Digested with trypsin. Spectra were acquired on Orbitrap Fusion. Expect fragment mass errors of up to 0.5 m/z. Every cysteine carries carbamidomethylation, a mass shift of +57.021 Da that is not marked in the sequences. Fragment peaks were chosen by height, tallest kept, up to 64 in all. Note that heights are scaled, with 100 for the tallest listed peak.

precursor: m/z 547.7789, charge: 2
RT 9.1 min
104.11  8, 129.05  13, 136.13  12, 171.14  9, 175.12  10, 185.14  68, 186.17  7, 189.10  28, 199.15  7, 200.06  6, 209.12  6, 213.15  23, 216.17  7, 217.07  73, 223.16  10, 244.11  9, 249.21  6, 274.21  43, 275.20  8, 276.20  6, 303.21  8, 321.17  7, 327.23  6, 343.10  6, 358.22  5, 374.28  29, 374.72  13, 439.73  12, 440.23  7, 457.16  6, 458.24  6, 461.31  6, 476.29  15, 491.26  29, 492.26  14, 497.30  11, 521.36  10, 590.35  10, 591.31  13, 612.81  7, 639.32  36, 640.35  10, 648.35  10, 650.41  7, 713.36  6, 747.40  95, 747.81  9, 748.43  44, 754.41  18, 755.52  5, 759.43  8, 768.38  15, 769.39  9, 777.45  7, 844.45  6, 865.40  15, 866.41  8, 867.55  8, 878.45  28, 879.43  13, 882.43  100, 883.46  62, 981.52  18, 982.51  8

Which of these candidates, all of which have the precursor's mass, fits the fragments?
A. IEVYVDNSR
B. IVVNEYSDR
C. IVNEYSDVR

(C)

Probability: 99%
Matched peaks: 882.43 [y7]; 185.14 [a2]; 883.46 [y7 isotope]; 274.21 [y2]; 639.32 [y5]; 491.26 [y8 2+]; 213.15 [b2]; 981.52 [y8]; 865.40 [y7-NH3]; 476.29 [y4]; 768.38 [y6]; 591.31 [a5]; 136.13 [Imm-Y]; 640.35 [y5 isotope]; 175.12 [y1]; 769.39 [y6 isotope]; 982.51 [y8 isotope]; 866.41 [y7-NH3 isotope]; 327.23 [b3]